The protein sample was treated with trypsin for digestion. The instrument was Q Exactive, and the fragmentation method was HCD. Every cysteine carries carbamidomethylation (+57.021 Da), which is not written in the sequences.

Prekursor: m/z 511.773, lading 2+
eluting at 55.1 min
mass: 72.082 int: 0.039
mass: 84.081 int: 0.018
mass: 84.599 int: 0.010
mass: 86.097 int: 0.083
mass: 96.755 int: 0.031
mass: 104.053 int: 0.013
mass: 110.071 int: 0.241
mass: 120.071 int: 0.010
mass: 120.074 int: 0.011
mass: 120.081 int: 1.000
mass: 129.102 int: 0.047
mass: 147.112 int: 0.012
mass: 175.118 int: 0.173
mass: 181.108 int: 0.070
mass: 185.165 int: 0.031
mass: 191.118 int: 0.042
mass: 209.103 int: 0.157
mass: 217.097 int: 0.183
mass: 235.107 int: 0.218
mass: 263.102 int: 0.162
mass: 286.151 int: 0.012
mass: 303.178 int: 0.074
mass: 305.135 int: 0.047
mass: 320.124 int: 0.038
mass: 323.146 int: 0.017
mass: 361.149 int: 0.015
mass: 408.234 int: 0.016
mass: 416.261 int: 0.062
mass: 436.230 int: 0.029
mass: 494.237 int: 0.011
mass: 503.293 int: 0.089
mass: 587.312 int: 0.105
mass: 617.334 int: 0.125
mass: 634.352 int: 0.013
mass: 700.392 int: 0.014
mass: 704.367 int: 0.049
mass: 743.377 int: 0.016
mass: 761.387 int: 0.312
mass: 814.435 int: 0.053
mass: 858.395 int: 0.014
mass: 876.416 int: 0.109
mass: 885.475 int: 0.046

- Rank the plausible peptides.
  1. HANIPTVDR [99%]

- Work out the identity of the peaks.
  * 110.071 = H immonium
* 175.118 = y1
* 209.103 = b2
* 587.312 = y5
* 86.097 = L/I immonium
* 181.108 = a2
* 814.435 = y7
* 305.135 = b3-H2O
* 885.475 = y8
* 72.082 = V immonium
* 436.230 = b4
* 323.146 = b3
* 408.234 = a4
* 700.392 = y6

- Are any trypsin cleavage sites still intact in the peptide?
  None.

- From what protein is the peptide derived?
  Syntaxin-binding protein 1 (TRIADDRAFT_20443, B3RPC7, Trichoplax adhaerens), residues 421 to 429.

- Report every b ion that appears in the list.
  b2, b3 and b4.

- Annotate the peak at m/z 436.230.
  mz=436.230; ion=b4; description=the first 4 residues (HANI), charge 1+